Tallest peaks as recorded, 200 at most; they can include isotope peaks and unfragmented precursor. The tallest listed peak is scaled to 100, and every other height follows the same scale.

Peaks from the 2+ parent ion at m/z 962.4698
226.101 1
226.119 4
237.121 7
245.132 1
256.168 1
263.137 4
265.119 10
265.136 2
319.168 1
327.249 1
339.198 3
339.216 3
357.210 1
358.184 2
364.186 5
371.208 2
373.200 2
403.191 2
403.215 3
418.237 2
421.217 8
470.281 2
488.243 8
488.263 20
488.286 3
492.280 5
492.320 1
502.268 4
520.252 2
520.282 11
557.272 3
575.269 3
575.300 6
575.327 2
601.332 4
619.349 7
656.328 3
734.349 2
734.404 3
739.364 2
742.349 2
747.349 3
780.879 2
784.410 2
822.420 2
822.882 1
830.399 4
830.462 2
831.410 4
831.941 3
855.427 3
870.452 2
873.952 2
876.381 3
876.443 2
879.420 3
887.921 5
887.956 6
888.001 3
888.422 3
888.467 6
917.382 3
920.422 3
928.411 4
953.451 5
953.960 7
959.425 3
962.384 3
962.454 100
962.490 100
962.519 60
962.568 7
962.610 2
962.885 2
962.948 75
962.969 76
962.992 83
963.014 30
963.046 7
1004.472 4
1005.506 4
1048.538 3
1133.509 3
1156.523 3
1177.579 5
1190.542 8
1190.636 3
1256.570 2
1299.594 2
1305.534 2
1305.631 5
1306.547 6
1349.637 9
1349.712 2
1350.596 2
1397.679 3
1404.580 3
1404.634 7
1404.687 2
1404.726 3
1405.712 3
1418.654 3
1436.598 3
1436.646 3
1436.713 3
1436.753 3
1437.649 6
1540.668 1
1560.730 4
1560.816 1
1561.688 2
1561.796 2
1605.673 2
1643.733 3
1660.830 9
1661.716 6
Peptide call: TYVGVVDGEKEGDSPQLM, 99%
Mods: none | Calculated mass: 1922.8932 Da | Mass error: +16.6 ppm | Share of listed intensity explained: 31% | Protein match: Villin-1 (Vil1, Q62468) | Position in protein: 206-223 | Protein's organism: Mus musculus | Precursor neutral mass: 1922.925 Da | Residues whose order the peaks leave open: T1-Y2, G12-D13, P15-L17
What each peak is: 962.454 [precursor++], 488.263 [y4], 520.282 [b5], 265.119 [b2], 1349.637 [b13], 1190.542 [y11], 421.217 [b4], 953.960 [precursor-NH3++], 237.121 [a2], 619.349 [b6], 1404.634 [y13], 575.300 [y5], 364.186 [b3], 887.921 [b17++], 953.451 [precursor-H2O++], 1177.579 [b11], 226.119 [int PQ], 1560.730 [y15], 830.399 [y16++], 601.332 [b6-H2O], 1004.472 [y9], 502.268 [b5-H2O], 920.422 [b9], 557.272 [y5-H2O], 879.420 [b17-NH3++], 888.422 [b17++ iso1], 1133.509 [y10], 1436.646 [b14], 1643.733 [b16-H2O], 1048.538 [b10], 747.349 [y7], 1418.654 [b14-H2O], 876.381 [y8], 403.191 [b4-H2O], 780.879 [y15++], 256.168 [int VGV], 245.132 [y2-H2O], 822.882 [b16-NH3++]

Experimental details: The sample was sourced from Mus musculus. The study asks how a p300 S89A knock-in point mutation, which shifts beta-catenin coactivator usage from p300 to CBP, changes the mouse intestine. Global label-free proteomics of intestinal tissue compared S89A knock-in mice with wild type mice. Digested with trypsin. Tandem mass spectra were obtained on TripleTOF 5600.